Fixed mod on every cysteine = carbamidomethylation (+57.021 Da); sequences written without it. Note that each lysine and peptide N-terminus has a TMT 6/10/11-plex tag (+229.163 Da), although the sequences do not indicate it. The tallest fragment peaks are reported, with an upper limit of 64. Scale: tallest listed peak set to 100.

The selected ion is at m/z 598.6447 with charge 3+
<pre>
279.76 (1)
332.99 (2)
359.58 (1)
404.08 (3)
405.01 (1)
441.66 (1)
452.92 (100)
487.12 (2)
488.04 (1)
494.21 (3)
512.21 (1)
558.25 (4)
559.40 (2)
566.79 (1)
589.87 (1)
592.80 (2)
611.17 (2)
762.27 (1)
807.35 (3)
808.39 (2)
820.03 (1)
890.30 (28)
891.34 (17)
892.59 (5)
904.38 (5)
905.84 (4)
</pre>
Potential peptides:
1) GTVACGDPPVVEHAR (confidence 90%)
Molecular formula: C73[13C]4H125N22[15N]O24S
Calculated mass: 1792.9093 Da
Explained intensity: 84%
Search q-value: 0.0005
Protein: Aggrecan core protein (Acan, Q61282)
Protein positions: 2045-2059
Organism: Mus musculus
Order taken from the database: G1-V3, C5-D7, P9-R15
Fragment annotation: 404.08 y7++, 452.92 y8++, 487.12 b3, 558.25 b4, 559.40 b4 isotope, 807.35 y7, 890.30 b7, 891.34 b7 isotope, 904.38 y8

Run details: Species listed for the study: Homo sapiens and Mus musculus. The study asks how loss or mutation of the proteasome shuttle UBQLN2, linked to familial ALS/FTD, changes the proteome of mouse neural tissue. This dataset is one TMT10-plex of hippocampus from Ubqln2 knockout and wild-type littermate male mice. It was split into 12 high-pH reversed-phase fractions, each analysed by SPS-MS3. Conditions of this sample: material: hippocampus; tmt channels: Ubqln2 knockout and wild type littermates mixed; method: TMT10-plex SPS-MS3, Orbitrap Fusion; fraction: 7. Digested with trypsin. Peptides were fragmented with CID. The fragment scans are low resolution (about ±0.5 m/z).